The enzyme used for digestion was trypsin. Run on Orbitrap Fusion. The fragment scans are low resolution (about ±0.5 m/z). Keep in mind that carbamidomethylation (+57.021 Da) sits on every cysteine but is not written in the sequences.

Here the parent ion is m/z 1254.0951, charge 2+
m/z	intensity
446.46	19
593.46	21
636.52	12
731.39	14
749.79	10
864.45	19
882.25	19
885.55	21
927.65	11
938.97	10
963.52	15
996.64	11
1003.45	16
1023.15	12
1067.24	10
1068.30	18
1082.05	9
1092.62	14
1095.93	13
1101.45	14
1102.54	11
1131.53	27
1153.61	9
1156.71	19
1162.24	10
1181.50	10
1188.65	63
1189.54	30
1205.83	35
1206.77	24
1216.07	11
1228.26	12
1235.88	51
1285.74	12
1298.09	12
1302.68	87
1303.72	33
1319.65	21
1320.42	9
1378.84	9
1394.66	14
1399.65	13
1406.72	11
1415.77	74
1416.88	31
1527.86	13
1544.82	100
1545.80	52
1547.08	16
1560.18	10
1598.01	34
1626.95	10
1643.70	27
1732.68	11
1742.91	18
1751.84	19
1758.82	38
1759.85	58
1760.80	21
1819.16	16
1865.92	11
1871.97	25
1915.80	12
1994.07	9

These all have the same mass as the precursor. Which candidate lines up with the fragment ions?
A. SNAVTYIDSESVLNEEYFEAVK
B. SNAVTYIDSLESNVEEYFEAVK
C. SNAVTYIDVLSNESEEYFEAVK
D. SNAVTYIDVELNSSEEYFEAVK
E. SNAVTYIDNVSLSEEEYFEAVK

D = SNAVTYIDVELNSSEEYFEAVK.

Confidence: 0.99
What each peak is:
y(4): 446.46
y(5): 593.46
y(7): 885.55
y(10): 1188.65
y(11): 1302.68
y(12): 1415.77
y(13): 1544.82
y(15): 1758.82
y(16): 1871.97
y(20)++: 1153.61
b(6): 636.52
b(8): 864.45
b(9): 963.52
b(10): 1092.62
b(11): 1205.83
b(12): 1319.65
b(13): 1406.72
b(16): 1751.84
y(8)-H2O: 996.64
y(11)-NH3: 1285.74
y(13)-NH3: 1527.86
y(16)-H2O++: 927.65
b(7)-H2O: 731.39
y(10) isotope: 1189.54
b(11) isotope: 1206.77
y(11) isotope: 1303.72
y(12) isotope: 1416.88
y(13) isotope: 1545.80